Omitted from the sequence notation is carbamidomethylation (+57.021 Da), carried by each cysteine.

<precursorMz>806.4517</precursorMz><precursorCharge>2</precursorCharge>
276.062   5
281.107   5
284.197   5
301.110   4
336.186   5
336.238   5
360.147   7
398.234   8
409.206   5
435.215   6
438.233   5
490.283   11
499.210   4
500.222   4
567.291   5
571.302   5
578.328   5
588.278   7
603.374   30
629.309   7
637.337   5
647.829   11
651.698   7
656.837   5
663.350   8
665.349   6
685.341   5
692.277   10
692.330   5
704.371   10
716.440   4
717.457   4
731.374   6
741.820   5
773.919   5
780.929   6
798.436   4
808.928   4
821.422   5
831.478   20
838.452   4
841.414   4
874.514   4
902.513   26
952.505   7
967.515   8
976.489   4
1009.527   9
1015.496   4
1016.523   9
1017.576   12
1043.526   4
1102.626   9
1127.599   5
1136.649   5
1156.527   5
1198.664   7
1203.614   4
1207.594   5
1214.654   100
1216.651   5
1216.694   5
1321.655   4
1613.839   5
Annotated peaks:
284.197 → b3
398.234 → b4
490.283 → y4
499.210 → internal PTNAD
578.328 → b6-H2O
603.374 → y5
716.440 → y6
831.478 → y7
902.513 → y8
1009.527 → b10
1214.654 → y11
Putative peptide: AVLNPTNADILIETK
Certainty: 90%
Mods: none; Chemical formula: C71H122N18O24; Precursor error: +0.6 ppm; Intensity explained: 42%; Bonds covered: 7 of 14; Protein match: Inositol 1,4,5-trisphosphate-gated calcium channel ITPR1 (Itpr1, P11881); Protein positions: 655-669; Protein's organism: Mus musculus

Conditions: Biological source: Mus musculus. Recorded for this sample: material: sperm from caudal epididymis; time: 8 weeks old; multiplexed genotypes: Tmem232 knockout and wild type. Protease for the digest: trypsin. Instrument: timsTOF Pro. Fragment m/z values are singly charged equivalents where a charge could be assigned, and as recorded otherwise.